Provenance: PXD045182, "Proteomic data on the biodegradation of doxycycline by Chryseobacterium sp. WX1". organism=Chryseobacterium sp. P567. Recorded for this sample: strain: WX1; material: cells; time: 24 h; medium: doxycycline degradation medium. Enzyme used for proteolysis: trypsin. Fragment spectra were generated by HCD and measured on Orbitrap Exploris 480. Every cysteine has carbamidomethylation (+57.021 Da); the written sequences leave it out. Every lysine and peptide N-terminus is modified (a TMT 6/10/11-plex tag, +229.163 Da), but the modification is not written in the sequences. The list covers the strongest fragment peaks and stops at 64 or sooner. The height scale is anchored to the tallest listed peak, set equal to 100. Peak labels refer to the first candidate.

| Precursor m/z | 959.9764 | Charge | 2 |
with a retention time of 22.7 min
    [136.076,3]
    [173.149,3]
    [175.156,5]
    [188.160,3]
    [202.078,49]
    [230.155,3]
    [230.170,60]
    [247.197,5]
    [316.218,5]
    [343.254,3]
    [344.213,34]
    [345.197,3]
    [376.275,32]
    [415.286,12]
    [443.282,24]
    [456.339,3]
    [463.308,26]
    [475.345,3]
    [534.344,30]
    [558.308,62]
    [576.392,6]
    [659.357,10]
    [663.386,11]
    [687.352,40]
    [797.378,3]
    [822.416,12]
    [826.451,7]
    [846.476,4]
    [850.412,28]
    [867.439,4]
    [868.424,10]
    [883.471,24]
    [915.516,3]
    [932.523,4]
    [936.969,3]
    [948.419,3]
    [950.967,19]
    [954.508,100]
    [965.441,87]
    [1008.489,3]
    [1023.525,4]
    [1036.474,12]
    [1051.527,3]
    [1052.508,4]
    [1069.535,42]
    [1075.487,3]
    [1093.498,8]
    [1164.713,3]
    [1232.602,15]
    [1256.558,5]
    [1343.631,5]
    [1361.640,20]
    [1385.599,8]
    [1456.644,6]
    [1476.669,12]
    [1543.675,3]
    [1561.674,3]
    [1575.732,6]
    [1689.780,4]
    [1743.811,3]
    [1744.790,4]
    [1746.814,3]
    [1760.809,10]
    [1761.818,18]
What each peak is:
  376.275 y1 +K
  463.308 y2 +S
  534.344 y3 +A
  663.386 y4 +E
  826.451 y5 +Y
  883.471 y6 +G
  954.508 y7 +A
  1069.535 y8 +N[Deamidated]
  1232.602 y9 +Y
  1361.640 y10 +E
  1476.669 y11 +D
  1575.732 y12 +V
  344.213 b1 +N
  443.282 b2 +V
  558.308 b3 +D
  687.352 b4 +E
  850.412 b5 +Y
  965.441 b6 +N[Deamidated]
  1036.474 b7 +A
  1093.498 b8 +G
  1256.558 b9 +Y
  1385.599 b10 +E
  1456.644 b11 +A
  1543.675 b12 +S
  1051.527 y8-H2O
  1052.508 y8-NH3
  1343.631 y10-H2O
  948.419 b6-NH3
  1075.487 b8-H2O
  316.218 a1
  415.286 a2
  659.357 a4
  822.416 a5
  1008.489 a7
  950.967 prec-H2O^2
  136.076 imm(Y)
  230.170 cleaved tag
Possible sequences:
  NVDEYN[Deamidated]AGYEASK (prob. 99%)
Chemical formula: C78[13C]8H129N17[15N]2O30
Theoretical neutral mass: 1917.9362 Da
Error: +1.1 ppm
Cleavages seen: 12 of 12
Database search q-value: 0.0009
Residues the ladder does not order: none